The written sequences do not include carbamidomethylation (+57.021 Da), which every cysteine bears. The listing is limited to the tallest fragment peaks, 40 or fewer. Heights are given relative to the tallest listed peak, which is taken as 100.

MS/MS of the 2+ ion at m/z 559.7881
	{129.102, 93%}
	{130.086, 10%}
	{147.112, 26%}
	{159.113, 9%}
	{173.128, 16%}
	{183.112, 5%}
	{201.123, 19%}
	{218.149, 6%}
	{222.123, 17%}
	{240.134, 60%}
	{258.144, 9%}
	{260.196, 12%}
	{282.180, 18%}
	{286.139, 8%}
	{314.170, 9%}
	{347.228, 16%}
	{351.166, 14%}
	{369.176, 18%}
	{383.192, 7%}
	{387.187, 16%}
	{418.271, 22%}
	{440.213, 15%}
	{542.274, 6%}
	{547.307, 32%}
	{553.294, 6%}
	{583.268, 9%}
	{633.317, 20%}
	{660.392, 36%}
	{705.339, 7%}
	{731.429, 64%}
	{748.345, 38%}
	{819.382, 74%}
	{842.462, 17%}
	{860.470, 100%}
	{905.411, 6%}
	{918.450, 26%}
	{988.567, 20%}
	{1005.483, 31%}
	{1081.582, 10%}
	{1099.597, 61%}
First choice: LSVADSQAEAK, 99%
Chemical formula: C46H79N13O19 | Precursor error: +0.1 ppm | Backbone bonds with an ion: 7 of 10 | Order not fixed by the main ion series: S6-E9
Fragment assignments: 147.112 [y1], 218.149 [y2], 633.317 [y6], 748.345 [y7], 819.382 [y8], 918.450 [y9], 1005.483 [y10], 201.123 [b2], 129.102 [y1-H2O], 130.086 [y1-NH3], 183.112 [b2-H2O], 282.180 [b3-H2O], 173.128 [a2], 240.134 [SVA-H2O internal], 258.144 [SVA internal], 286.139 [VAD internal]

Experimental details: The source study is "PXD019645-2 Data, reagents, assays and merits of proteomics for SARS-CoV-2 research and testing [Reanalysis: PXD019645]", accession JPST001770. Enzyme used for proteolysis: trypsin. The measurements were made on Orbitrap Fusion Lumos.